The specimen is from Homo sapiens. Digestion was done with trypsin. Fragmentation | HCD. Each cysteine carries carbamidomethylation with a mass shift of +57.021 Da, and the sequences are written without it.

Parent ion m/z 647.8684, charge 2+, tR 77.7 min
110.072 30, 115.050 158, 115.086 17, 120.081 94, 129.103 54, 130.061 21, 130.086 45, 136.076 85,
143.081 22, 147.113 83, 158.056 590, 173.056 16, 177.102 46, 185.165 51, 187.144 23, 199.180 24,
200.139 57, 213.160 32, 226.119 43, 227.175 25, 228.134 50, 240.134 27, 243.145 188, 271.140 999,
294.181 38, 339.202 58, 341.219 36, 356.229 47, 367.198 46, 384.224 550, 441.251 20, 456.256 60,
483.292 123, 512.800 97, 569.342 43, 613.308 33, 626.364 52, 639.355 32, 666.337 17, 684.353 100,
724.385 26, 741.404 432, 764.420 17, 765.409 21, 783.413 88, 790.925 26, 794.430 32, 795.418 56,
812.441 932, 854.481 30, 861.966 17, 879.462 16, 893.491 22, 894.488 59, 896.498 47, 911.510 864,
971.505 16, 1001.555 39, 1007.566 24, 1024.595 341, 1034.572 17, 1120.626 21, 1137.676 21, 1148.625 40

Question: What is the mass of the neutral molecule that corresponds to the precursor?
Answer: 1293.722 Da, where the mass equals 2 times (m/z − 1.00728).

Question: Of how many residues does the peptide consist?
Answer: Residues: 11.

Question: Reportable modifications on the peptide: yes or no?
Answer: The answer is yes: carbamylation on the N-terminus.

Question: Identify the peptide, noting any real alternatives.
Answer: (+43.01)-NILVAGSRFFK
How sure: secure
Close rivals: none

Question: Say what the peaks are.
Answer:
b2: 271.140
y7: 812.441
y8: 911.510
b1: 158.056
b3: 384.224
y6: 741.404
y9: 1024.595
a2: 243.145
b4: 483.292
y9^2+: 512.800
immonium F: 120.081
y1: 147.113
y8^2+: 456.256
y8-17: 894.488
y7-17: 795.418
y1-18: 129.103
internal-LV-28: 185.165
internal-VAG: 228.134
a3: 356.229
b3-17: 367.198
y1-17: 130.086
y10^2+: 569.342
b10: 1148.625
b9: 1001.555
y2: 294.181
internal-LVAG: 341.219
y7-18: 794.430
precursor-17^2+: 639.355
internal-LV: 213.160
b8: 854.481
y6-17: 724.385
internal-IL: 227.175
internal-IL-28: 199.180
y9-17: 1007.566
y8-18: 893.491
a10: 1120.626
a1: 130.061
y10: 1137.676
y3: 441.251

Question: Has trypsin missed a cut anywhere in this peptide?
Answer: Missed sites: 1, after R8.

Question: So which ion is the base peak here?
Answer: The peak at m/z 271.140 is assigned to b2, which represents the first 2 residues (NI), charge 1+.

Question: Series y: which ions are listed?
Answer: y1, y2, y3, y6, y7, y8, y9 and y10.